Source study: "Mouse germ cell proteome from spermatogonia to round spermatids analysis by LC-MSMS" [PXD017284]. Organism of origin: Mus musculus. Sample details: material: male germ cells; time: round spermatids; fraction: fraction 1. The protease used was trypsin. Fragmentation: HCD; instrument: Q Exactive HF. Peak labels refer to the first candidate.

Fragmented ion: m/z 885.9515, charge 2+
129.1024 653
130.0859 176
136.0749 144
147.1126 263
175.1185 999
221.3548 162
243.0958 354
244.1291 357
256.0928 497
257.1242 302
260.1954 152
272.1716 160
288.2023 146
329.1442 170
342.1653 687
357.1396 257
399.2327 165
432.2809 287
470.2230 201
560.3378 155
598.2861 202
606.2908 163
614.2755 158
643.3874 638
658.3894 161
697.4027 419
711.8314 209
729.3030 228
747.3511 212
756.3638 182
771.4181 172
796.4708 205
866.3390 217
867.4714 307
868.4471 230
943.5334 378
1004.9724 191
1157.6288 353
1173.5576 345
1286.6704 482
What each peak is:
- 147.1126: y1 +K
- 260.1954: y2 +I
- 432.2809: y4 +TA
- 560.3378: y5 +Q
- 697.4027: y6 +H
- 796.4708: y7 +V
- 943.5334: y8 +F
- 1157.6288: y10 +DV
- 1286.6704: y11 +E
- 256.0928: b2 +(+26)-ND
- 357.1396: b3 +T
- 614.2755: b5 +KE
- 729.3030: b6 +D
- 606.2908: b10 2+
- 756.3638: b13 2+ +QTA
- 129.1024: y1-H2O
- 130.0859: y1-NH3
- 711.8314: b12-H2O 2+
- 747.3511: b13-H2O 2+
- 329.1442: a3
Sequence: (+26)-NDTKEDVFVHQTAIK, high, 85%; or something unlisted, very low, 15%
Mods: an acetaldehyde adduct on the N-terminus
Monoisotopic mass: 1769.8948 Da
Error: -3.6 ppm
Matched intensity: 48%
Bond coverage: 12 of 14
Order not shown by the fragments: N1-D2, T12-A13